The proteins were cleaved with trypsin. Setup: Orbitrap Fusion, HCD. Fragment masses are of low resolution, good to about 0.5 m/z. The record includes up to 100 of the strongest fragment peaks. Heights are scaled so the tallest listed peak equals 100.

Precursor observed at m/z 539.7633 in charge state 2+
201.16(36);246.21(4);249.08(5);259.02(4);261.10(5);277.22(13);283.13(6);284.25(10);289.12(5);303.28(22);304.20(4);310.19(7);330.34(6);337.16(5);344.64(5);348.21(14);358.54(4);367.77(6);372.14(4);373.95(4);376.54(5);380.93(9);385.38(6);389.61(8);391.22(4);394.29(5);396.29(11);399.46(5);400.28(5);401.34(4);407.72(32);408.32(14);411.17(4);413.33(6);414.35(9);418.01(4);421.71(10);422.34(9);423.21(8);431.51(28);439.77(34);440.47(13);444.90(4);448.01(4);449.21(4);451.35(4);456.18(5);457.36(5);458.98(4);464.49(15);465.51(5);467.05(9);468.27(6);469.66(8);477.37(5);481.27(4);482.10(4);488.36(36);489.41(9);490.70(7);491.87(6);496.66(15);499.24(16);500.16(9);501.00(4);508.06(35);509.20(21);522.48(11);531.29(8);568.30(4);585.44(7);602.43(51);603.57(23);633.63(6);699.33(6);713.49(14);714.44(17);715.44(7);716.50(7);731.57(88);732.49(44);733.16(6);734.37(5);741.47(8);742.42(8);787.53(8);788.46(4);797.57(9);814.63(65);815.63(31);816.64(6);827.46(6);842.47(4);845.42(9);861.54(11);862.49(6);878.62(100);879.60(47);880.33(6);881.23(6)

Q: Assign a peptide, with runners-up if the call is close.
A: SLM(+15.99)ENGQGVK
Certainty: 99%

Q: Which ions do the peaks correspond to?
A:
ion	m/z
y_2	246.21
y_3	303.28
y_5	488.36
y_6	602.43
y_7	731.57
y_8	878.62
y_8^2	439.77
b_2	201.16
b_3	348.21
b_4	477.37
y_4-H2O	413.33
y_4-NH3	414.35
y_7-H2O	713.49
y_7-NH3	714.44
y_5 isotope	489.41
y_6 isotope	603.57
y_7-NH3 isotope	715.44
y_7 isotope	732.49
y_8 isotope	879.60

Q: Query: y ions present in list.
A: y2, y3, y5, y6, y7 and y8.

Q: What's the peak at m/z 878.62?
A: Assignment for m/z 878.62: y_8, i.e. the last 8 residues (MENGQGVK), charge 1+.

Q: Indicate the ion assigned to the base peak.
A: m/z 878.62 is assigned as y_8, that is, the last 8 residues (MENGQGVK), charge 1+.

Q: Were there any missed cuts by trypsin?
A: None present.